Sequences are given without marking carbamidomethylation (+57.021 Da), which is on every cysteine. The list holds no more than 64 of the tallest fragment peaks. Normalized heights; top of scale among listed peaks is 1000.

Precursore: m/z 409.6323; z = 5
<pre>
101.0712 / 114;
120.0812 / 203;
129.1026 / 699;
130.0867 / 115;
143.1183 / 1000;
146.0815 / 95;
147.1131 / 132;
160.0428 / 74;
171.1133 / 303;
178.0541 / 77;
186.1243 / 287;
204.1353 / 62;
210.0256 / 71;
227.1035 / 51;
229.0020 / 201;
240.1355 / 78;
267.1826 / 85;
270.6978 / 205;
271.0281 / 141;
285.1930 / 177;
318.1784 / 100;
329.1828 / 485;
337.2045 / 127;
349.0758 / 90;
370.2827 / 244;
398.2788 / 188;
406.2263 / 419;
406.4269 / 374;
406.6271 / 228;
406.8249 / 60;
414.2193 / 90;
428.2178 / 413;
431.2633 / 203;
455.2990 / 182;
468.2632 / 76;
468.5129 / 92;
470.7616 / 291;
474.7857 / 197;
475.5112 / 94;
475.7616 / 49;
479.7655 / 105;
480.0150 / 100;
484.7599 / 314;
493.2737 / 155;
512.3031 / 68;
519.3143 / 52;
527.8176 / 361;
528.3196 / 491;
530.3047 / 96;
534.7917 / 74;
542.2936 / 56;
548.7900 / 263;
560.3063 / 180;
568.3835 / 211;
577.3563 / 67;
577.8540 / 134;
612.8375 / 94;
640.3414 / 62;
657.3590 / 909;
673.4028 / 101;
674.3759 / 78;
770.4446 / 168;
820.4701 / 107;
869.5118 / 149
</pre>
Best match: [Gln->pyro-Glu]-QRLRCASIQKFGERALK
Probability: 90%
Monoisotopic mass: 2043.1160 Da | Precursor mass error: +4.5 ppm | Backbone bonds with an ion: 6 of 16 | Source protein: Albumin (ALB, P02769) | Location: 219-235
Fragment matches: 101.0712: immonium Q, 120.0812: immonium F, 129.1026: y1-H2O, 130.0867: y1-NH3, 147.1131: y1, 329.1828: int(SIQ), 337.2045: y6²⁺, 406.2263: p-NH3⁵⁺, 406.4269: p-NH3⁵⁺ M+1, 406.6271: p-NH3⁵⁺ M+2, 406.8249: p-NH3⁵⁺ M+3, 428.2178: b7²⁺, 474.7857: y8²⁺, 484.7599: b8²⁺, 519.3143: b4-H2O, 530.3047: y9-NH3²⁺, 548.7900: b9²⁺, 612.8375: b10²⁺, 673.4028: y6, 820.4701: y7
Apparently also in the isolation window: AVGKVIPELNGK, charge 3, m/z 408.92; its peaks: 171.1133: b2, 204.1353: y2, 318.1784: y3, 431.2633: y4, 455.2990: b5, 560.3063: y5, 568.3835: b6, 657.3590: y6, 770.4446: y7, 869.5118: y8

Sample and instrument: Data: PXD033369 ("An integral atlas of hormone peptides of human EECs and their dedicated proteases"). Origin (species): Homo sapiens. These are peptides measured without any protease digest. For these measurements the instrument was Orbitrap Exploris 480.